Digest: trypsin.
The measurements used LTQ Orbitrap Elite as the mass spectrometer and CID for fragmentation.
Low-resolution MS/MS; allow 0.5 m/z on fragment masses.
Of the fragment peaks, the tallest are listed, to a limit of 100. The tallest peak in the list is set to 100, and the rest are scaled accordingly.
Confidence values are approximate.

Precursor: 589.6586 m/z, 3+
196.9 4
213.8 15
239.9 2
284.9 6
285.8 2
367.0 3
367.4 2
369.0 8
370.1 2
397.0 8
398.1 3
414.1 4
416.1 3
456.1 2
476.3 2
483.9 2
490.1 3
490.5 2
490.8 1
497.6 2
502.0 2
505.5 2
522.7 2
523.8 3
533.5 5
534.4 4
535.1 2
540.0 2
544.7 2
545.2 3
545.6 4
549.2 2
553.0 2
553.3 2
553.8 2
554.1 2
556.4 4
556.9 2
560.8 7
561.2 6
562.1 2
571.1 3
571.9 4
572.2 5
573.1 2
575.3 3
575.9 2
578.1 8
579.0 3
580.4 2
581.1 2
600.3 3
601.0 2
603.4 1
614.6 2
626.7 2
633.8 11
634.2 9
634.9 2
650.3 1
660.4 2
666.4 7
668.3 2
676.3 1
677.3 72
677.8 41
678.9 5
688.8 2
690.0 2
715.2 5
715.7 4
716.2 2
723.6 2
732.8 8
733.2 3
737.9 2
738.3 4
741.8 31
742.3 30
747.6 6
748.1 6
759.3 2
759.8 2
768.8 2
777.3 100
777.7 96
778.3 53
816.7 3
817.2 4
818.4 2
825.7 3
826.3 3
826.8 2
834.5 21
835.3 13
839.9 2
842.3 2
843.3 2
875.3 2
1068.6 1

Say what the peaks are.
{"213.8": "b2", "414.1": "b4", "600.3": "y6", "633.8": "y12 2+", "677.3": "y13 2+", "741.8": "y14 2+", "777.3": "y15 2+", "834.5": "y16 2+"}

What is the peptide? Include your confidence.
VNAESSISHLEALLGVK [99%]